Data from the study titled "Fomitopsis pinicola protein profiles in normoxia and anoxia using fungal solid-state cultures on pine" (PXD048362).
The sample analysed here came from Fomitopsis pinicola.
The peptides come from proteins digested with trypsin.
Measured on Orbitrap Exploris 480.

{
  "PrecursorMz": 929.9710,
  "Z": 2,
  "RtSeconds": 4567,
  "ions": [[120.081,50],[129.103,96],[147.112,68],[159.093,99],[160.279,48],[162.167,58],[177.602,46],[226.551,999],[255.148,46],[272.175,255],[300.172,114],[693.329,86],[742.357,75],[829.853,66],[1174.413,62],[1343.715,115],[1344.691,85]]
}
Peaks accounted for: 147.112 y1, 693.329 y6, 1343.715 y13, 300.172 b2, 129.103 y1-18, 272.175 a2, 159.093 immonium W
Sequence: WIESPQGGVLVTGSWDK
Reliability: very likely
Modifications: none
Calculated monoisotopic mass: 1857.9261 Da
Matched intensity: 35%
Precursor neutral mass: 1857.927 Da
Order not fixed by the main ion series: W1-I2, E3-S4, P5-V11, T12-D16